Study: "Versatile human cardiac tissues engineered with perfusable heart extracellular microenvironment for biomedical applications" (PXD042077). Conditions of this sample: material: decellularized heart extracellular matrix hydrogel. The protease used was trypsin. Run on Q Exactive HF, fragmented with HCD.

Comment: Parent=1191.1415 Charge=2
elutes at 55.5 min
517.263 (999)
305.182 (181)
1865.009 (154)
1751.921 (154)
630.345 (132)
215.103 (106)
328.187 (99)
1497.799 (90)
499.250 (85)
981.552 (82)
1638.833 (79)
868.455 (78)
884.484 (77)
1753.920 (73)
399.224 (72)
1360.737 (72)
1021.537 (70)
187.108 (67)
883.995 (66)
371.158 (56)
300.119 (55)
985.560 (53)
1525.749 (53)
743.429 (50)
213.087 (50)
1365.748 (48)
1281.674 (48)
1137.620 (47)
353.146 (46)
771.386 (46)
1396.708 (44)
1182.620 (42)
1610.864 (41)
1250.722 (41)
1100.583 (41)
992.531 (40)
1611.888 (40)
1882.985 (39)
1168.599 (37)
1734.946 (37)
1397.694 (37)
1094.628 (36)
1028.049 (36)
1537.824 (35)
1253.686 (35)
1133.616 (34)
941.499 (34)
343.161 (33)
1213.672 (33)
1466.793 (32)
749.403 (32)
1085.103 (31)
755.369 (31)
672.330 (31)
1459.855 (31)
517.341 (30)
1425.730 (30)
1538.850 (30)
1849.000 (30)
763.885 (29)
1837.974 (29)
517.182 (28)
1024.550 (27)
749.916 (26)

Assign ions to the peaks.
y(3) +SAK at 305.182, y(5) +PD at 517.263, y(6) +I at 630.345, y(7) +L at 743.429, y(9) +EL at 985.560, y(10) +D at 1100.583, y(11) +I at 1213.672, y(12) +F at 1360.737, y(13) +H at 1497.799, y(13)(2+) at 749.403, y(14) +I at 1610.864, y(16)(2+) +GV at 883.995, y(17)(2+) +N(deam) at 941.499, y(21)(2+) at 1133.616, b(2) +DV at 215.103, b(3) +L at 328.187, b(4) +A at 399.224, b(7) +TN(deam)G at 672.330, b(8) +V at 771.386, b(9) +I at 884.484, b(10) +H at 1021.537, b(11) +F at 1168.599, b(12) +I at 1281.674, b(13) +D at 1396.708, b(14) +E at 1525.749, b(15) +L at 1638.833, b(16) +L at 1751.921, b(17) +I at 1865.009, y(5)-18 at 499.250, a(2) at 187.108, a(12) at 1253.686, precursor-17(2+) at 1182.620, PD internal at 213.087, PDS internal at 300.119, PDSA internal at 371.158

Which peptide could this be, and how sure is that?
DVLATN(deam)GVIHFIDELLIPDSAK (prob. 0.98)

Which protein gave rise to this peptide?
Transforming growth factor-beta-induced protein ig-h3 (TGFBI, O11780), residues 356 to 377 (shared; other genes: 13).